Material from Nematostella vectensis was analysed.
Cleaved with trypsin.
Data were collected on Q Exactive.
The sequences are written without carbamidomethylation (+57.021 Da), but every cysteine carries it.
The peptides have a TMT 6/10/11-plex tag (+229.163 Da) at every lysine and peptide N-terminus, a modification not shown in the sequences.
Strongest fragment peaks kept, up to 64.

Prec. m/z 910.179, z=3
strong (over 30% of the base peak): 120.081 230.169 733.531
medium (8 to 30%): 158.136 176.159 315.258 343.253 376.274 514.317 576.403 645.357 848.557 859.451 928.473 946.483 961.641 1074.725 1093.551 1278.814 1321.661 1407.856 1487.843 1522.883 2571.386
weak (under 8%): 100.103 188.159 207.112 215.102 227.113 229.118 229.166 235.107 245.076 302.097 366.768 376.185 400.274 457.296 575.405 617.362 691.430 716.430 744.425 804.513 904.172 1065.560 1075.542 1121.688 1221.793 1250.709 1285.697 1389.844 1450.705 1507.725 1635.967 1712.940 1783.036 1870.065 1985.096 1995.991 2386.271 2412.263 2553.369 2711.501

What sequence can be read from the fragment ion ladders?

Precursor m/z 910.179 at 3+ works out to 2727.515 Da neutral mass.

y-ion ladder, read starting at the C-terminus, from H2O plus a proton (19.018):
y1 376.274: +357.256 = K(+229.16)
y2 733.531: +357.257 = K(+229.16)
y3 848.557: +115.026 = D
y4 961.641: +113.084 = L/I
y5 1074.725: +113.084 = L/I
y6 1221.793: +147.068 = F
y7 1278.814: +57.021 = G
y8 1407.856: +129.042 = E
y9 1522.883: +115.027 = D
y10 1635.967: +113.084 = L/I
y11 1783.036: +147.069 = F
y12 1870.065: +87.029 = S
y13 1985.096: +115.031 = D
y ion 2386.271: +401.175 = an open gap
MH+ minus the last y ion: 342.25 = L/I with the terminal +229.16

b series (read from the N-terminus; start 1.007, a proton):
b1 343.253: +342.246 = L/I with the terminal +229.16
b2 400.274: +57.021 = G
b3 457.296: +57.022 = G
b4 514.317: +57.021 = G
b5 645.357: +131.040 = M
b6 744.425: +99.068 = V
b7 859.451: +115.026 = D
b8 946.483: +87.032 = S
b9 1093.551: +147.068 = F
b11 1321.661: +228.110 = a gap, perhaps D + L/I, or E + V, or M + P
b12 1450.705: +129.044 = E
b13 1507.725: +57.020 = G
b ion 1995.991: +488.266 = an open gap
From the final b ion to the full peptide (MH+, water subtracted): 714.52 = tentatively K(+229.16) + K(+229.16)

The matched peptide is LGGGMVDSFLDEGFLLDKK, calculated mass 2727.513 Da. Caveat: nothing in these steps tells L from I.

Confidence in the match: 0.99
Labelled peaks: 376.274 y1 | 733.531 y2 | 848.557 y3 | 961.641 y4 | 1074.725 y5 | 1221.793 y6 | 1278.814 y7 | 1407.856 y8 | 1522.883 y9 | 1635.967 y10 | 1783.036 y11 | 1870.065 y12 | 1985.096 y13 | 2386.271 y18 | 343.253 b1 | 400.274 b2 | 457.296 b3 | 514.317 b4 | 645.357 b5 | 744.425 b6 | 859.451 b7 | 946.483 b8 | 1093.551 b9 | 1321.661 b11 | 1450.705 b12 | 1507.725 b13 | 1995.991 b17 | 1389.844 y8-H2O | 928.473 b8-H2O | 1075.542 b9-H2O | 315.258 a1 | 617.362 a5 | 716.430 a6 | 1065.560 a9 | 904.172 parent-H2O(3+) | 207.112 internal SF-CO | 215.102 internal VD | 229.118 internal LD | 235.107 internal SF | 245.076 internal DE | 302.097 internal DEG | 376.185 internal FLD | 120.081 immonium F | 230.169 intact tag